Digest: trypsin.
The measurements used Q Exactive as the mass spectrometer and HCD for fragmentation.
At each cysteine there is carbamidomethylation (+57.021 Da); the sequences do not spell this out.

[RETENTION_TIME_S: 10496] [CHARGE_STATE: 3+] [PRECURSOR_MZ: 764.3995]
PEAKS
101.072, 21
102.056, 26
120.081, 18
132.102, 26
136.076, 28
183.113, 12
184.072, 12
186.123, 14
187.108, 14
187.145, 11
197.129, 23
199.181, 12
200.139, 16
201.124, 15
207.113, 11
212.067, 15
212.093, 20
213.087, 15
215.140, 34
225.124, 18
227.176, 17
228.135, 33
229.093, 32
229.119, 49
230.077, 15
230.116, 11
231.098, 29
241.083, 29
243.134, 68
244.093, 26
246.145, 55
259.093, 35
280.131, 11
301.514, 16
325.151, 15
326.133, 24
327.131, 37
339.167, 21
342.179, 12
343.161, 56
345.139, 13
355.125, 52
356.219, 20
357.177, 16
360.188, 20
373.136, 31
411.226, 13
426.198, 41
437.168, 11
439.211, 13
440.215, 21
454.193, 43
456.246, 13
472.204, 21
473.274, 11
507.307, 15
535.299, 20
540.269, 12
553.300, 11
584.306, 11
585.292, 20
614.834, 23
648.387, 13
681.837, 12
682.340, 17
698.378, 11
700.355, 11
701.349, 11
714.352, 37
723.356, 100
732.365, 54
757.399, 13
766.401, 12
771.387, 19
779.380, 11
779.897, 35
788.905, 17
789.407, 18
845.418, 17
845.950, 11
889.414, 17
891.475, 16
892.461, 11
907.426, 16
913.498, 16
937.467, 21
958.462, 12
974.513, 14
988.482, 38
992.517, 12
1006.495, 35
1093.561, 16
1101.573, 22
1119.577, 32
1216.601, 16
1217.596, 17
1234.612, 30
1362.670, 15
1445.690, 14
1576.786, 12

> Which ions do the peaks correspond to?
723.356  b13-H2O++
243.134  LE internal
343.161  y3-NH3
246.145  y2
732.365  b13++
355.125  b3-H2O
229.119  y2-NH3
454.193  b4-H2O
988.482  b9-H2O
779.897  b14-H2O++
259.093  b2
1006.495  b9
215.140  TL internal
228.135  y2-H2O
1119.577  b10
229.093  NN internal
373.136  b3
1234.612  b11
231.098  a2
241.083  b2-H2O
102.056  a1
244.093  EN internal
132.102  y1
197.129  TL-H2O internal
1101.573  b10-H2O
472.204  b4
101.072  immonium Q
585.292  y5-NH3
356.219  LLE internal
360.188  y3
225.124  LE-H2O internal
789.407  b14++ isotope
682.340  b12++ isotope
889.414  b8-H2O
788.905  b14++
1217.596  b11-H2O isotope
227.176  LL internal
907.426  b8
357.177  LDQ internal
1216.601  b11-H2O
1362.670  b12
1445.690  b13-H2O
345.139  a3
456.246  y4-NH3
199.181  LL-CO internal
342.179  y3-H2O
1576.786  b14
681.837  b12++
584.306  y5-H2O
698.378  y6-NH3
473.274  y4
187.145  TL-CO internal
230.116  QT internal

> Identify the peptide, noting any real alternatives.
EENVGIHQVLDQTLLELNNL
ID confidence: 0.99

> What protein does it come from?
Gallus Gallus mRNA encoding a tropomyosin (probably non-muscle), homologous to a human heat stable cytoskeletal protein having an apparent molecular weight of 36000 Dalton (hscp 36) (Q9PSS9, Gallus gallus), residues 59 to 78 (not unique: other genes encoding it, 1).